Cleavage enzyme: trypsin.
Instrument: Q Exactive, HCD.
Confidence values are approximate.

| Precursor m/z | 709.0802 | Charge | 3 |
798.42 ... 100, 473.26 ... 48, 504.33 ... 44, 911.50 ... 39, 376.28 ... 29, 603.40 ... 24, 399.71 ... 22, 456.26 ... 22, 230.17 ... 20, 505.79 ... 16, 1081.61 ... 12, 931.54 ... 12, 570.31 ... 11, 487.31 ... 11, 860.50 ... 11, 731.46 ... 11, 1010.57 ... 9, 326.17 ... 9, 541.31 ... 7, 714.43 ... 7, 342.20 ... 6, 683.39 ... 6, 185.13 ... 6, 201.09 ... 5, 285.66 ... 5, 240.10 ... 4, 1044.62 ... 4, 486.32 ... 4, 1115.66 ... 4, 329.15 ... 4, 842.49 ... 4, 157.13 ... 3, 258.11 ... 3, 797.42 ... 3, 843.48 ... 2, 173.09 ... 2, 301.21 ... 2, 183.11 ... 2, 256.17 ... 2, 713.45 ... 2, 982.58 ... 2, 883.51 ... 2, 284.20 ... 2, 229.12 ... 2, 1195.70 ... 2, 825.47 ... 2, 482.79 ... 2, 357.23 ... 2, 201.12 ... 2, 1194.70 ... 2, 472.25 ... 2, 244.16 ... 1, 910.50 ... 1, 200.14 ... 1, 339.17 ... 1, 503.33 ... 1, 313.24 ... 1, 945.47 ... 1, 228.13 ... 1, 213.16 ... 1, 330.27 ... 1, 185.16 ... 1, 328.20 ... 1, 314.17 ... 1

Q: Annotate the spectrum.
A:
y1 +K(tmt): 376.28
y2 +Q: 504.33
y3 +V: 603.40
y4 +Q: 731.46
y5 +E: 860.50
y6 +A: 931.54
y7 +L: 1044.62
y8 +A: 1115.66
b1 +(tmt)-A: 301.21
b3 +GD: 473.26
b4 +P: 570.31
b5 +L: 683.39
b6 +D: 798.42
b7 +L: 911.50
b8 +V: 1010.57
b9 +A: 1081.61
b10 +L: 1194.70
y2-H2O: 486.32
y2-NH3: 487.31
y2-NH3++: 244.16
y4-H2O: 713.45
y4-NH3: 714.43
y5-H2O: 842.49
y5-NH3: 843.48
a7: 883.51
a8: 982.58
int. AL-CO: 157.13
int. AE-CO: 173.09
int. AL: 185.13
int. LV-CO: 185.16
int. QV-CO: 200.14
int. AE: 201.09
int. LD-CO: 201.12
int. LV: 213.16
int. QV: 228.13
int. LD: 229.12
int. EQ-H2O: 240.10
int. ALA: 256.17
int. EQ: 258.11
int. LVA: 284.20
int. LAE: 314.17
int. DPL: 326.17
int. AEQ: 329.15
int. LDL: 342.20
tag ion: 230.17
b10 M+1: 1195.70

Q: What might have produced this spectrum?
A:
#1 (tmt)-AGDPLDLVALAEQVQK(tmt) | confident, 99%

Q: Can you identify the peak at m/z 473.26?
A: The signal at m/z 473.26 is annotated b3: the first 3 residues (AGD), charge 1+.

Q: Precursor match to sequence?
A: Against the calculated m/z of 709.0805, the error is -0.4 ppm.

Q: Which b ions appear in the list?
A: b1, b3, b4, b5, b6, b7, b8, b9 and b10.